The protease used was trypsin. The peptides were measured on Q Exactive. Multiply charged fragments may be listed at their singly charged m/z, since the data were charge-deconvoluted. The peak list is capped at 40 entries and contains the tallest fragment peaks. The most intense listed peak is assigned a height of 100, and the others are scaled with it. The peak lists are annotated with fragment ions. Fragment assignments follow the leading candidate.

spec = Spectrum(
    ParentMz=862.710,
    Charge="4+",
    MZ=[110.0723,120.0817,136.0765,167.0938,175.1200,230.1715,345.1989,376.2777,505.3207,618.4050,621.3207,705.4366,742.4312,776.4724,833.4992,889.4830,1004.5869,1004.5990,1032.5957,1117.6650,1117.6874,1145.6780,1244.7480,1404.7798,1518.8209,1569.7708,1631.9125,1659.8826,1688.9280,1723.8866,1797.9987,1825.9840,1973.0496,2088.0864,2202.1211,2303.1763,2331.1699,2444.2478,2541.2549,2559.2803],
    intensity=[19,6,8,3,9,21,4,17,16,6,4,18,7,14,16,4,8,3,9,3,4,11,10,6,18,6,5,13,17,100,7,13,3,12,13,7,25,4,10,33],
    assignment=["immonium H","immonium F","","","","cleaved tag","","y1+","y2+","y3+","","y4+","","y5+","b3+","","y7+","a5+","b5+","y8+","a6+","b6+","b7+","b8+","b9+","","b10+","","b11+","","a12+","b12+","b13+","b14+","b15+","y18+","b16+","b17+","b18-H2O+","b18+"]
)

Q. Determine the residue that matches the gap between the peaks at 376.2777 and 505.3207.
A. The gap amounts to 129.0430; the matching residue is glutamate (E) at residue mass 129.0426.

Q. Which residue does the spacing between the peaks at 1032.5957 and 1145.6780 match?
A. The residue mass of leucine or isoleucine (L/I) is 113.0841, which matches the gap of 113.0823.

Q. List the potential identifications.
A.
* (+229.16)-MK(+229.16)DQAIVC(+57.02)NIGHFDNEIDIASIEK(+229.16) - 0.99

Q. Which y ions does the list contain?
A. y1, y2, y3, y4, y5, y7, y8 and y18.

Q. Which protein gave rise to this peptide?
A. Adenosylhomocysteinase (ahcY, Q0KF25), residues 330 to 353.

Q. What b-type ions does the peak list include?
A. b3, b5, b6, b7, b8, b9, b10, b11, b12, b13, b14, b15, b16, b17 and b18.

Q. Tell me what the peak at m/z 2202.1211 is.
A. The ion b15+ accounts for m/z 2202.1211: the first 15 residues (MKDQAIVCNIGHFDN), charge 1+.